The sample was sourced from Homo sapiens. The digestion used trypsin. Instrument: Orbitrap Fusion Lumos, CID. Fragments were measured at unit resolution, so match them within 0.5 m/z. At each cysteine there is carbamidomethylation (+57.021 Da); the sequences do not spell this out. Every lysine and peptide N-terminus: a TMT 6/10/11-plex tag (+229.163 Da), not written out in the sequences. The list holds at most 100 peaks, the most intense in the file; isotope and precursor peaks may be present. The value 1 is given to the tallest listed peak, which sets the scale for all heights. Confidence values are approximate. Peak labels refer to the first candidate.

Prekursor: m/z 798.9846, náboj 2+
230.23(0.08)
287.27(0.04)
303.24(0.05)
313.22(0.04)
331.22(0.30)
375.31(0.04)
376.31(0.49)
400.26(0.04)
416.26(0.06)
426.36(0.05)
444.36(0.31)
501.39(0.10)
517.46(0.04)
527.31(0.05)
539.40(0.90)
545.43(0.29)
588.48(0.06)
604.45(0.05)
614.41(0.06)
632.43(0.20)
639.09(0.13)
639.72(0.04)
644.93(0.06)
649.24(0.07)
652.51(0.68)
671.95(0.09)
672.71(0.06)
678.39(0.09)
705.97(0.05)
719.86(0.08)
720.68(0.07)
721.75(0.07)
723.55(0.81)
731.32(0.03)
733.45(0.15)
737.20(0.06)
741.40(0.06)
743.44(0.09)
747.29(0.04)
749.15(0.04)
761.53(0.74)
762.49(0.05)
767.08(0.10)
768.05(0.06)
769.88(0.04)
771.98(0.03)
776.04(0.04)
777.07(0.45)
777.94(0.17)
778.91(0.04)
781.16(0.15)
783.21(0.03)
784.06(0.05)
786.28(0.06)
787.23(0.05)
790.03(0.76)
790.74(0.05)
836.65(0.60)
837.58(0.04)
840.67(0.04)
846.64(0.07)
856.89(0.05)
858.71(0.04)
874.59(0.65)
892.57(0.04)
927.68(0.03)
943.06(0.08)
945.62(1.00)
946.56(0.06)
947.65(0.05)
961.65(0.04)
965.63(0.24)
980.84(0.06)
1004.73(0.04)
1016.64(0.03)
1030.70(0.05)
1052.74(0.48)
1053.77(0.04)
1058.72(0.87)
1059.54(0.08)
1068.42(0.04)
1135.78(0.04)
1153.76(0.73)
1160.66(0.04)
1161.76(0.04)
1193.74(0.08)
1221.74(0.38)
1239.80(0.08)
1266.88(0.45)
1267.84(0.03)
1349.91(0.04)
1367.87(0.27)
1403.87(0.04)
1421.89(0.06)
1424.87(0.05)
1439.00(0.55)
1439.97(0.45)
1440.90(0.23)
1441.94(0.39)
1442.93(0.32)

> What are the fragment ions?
[(945.62, "b7"), (539.40, "y2"), (1058.72, "b8"), (723.55, "y4"), (790.03, "precursor-H2O++"), (761.53, "b5"), (1153.76, "y8"), (652.51, "y3"), (874.59, "b6"), (836.65, "y5"), (376.31, "y1"), (1052.74, "y7"), (1266.88, "y9"), (1221.74, "b9"), (444.36, "b2"), (331.22, "b1"), (545.43, "b3"), (965.63, "y6"), (632.43, "b4"), (733.45, "a5"), (743.44, "b5-H2O"), (1193.74, "a9"), (1059.54, "b8 13C"), (846.64, "a6"), (946.56, "b7 13C"), (614.41, "b4-H2O"), (426.36, "b2-H2O"), (303.24, "a1"), (762.49, "b5 13C"), (1030.70, "a8"), (604.45, "a4"), (837.58, "y5 13C"), (517.46, "a3"), (1053.77, "y7 13C"), (1135.78, "y8-H2O"), (927.68, "b7-H2O"), (1267.84, "y9 13C")]

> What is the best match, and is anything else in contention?
TLTSELALYK (0.99)